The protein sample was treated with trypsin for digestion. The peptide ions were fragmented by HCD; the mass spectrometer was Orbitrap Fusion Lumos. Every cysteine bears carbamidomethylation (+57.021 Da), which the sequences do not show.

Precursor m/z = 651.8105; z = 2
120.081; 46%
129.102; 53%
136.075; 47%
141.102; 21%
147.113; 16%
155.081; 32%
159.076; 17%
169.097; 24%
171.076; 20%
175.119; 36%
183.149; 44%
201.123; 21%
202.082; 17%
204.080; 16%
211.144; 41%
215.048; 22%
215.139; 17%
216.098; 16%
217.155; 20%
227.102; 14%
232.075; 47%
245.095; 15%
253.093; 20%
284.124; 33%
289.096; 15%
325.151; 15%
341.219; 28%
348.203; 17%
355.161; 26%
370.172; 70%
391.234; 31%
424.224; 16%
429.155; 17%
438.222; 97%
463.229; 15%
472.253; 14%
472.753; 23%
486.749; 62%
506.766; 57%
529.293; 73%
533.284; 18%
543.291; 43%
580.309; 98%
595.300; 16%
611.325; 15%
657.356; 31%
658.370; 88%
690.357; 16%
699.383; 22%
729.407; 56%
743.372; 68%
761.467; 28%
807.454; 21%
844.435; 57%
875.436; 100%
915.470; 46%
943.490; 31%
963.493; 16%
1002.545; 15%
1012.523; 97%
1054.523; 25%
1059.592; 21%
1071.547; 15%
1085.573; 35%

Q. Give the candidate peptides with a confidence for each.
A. ACQSIYPLHDV
Probability: 99%
Also possible: none found

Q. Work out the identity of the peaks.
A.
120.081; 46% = ?
129.102; 53% = ?
136.075; 47% = Imm-Y
141.102; 21% = ?
147.113; 16% = ?
155.081; 32% = ?
159.076; 17% = ?
169.097; 24% = ?
171.076; 20% = ?
175.119; 36% = ?
183.149; 44% = ?
201.123; 21% = ?
202.082; 17% = ?
204.080; 16% = a2
211.144; 41% = ?
215.048; 22% = ?
215.139; 17% = ?
216.098; 16% = ?
217.155; 20% = ?
227.102; 14% = ?
232.075; 47% = b2
245.095; 15% = ?
253.093; 20% = ?
284.124; 33% = ?
289.096; 15% = ?
325.151; 15% = ?
341.219; 28% = ?
348.203; 17% = internal-PLH
355.161; 26% = ?
370.172; 70% = y3
391.234; 31% = ?
424.224; 16% = ?
429.155; 17% = b4-H2O
438.222; 97% = ?
463.229; 15% = internal-PLHD
472.253; 14% = ?
472.753; 23% = ?
486.749; 62% = ?
506.766; 57% = ?
529.293; 73% = ?
533.284; 18% = ?
543.291; 43% = ?
580.309; 98% = y5
595.300; 16% = ?
611.325; 15% = ?
657.356; 31% = ?
658.370; 88% = ?
690.357; 16% = ?
699.383; 22% = ?
729.407; 56% = ?
743.372; 68% = y6
761.467; 28% = ?
807.454; 21% = ?
844.435; 57% = ?
875.436; 100% = ?
915.470; 46% = ?
943.490; 31% = y8
963.493; 16% = ?
1002.545; 15% = ?
1012.523; 97% = ?
1054.523; 25% = y9-NH3
1059.592; 21% = ?
1071.547; 15% = y9
1085.573; 35% = ?

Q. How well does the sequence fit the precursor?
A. That is an error of -0.7 ppm, since the calculated m/z is 651.8110.

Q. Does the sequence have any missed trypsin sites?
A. Missed sites: 0.